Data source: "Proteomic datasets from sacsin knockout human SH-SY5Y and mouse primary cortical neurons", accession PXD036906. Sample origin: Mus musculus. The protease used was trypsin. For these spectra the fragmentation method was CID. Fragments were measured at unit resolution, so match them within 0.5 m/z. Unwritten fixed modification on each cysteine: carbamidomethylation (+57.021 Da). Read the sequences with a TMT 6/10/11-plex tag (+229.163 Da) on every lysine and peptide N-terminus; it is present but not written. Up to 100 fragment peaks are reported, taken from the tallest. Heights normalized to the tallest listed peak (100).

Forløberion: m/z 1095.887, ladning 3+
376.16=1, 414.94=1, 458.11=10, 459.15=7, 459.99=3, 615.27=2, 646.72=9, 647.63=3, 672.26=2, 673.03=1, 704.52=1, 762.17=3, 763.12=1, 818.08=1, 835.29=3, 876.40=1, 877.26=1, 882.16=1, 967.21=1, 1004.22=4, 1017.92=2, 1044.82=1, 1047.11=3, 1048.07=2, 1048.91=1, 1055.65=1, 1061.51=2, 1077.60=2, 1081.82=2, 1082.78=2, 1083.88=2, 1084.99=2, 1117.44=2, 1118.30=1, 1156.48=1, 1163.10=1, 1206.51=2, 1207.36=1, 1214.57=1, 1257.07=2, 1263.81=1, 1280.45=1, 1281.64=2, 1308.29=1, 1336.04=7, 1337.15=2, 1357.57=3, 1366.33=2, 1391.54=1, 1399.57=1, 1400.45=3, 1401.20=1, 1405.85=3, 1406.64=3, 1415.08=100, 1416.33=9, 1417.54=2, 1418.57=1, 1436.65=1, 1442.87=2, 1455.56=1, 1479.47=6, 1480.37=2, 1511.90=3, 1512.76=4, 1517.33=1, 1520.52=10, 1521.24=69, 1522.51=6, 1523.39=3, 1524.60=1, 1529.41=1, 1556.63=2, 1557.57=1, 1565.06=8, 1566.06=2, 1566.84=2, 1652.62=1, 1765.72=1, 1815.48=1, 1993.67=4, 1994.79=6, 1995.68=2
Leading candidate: VSAQFLELYNEEILDLFDSTRDPDAR (very strong, 99%)
Calculated monoisotopic mass: 3284.6404 Da | Matched intensity: 60% | Protein match: Kinesin-like protein KIF21B (Kif21b, Q9QXL1) | Protein positions: 143-168 | Protein's organism: Mus musculus | Observed mass: 3284.639 Da
Matched peaks:
m/z 458.11: y4+
m/z 646.72: y11++
m/z 1336.04: y22++
m/z 1400.45: y23++
m/z 1479.47: y25++
m/z 762.17: b5+
m/z 1004.22: b7+
m/z 1117.44: b8+
m/z 1993.67: b15+
m/z 1415.08: b22++
m/z 1521.24: b24++
m/z 763.12: b5+ iso1
m/z 1118.30: b8+ iso1
m/z 1994.79: b15+ iso1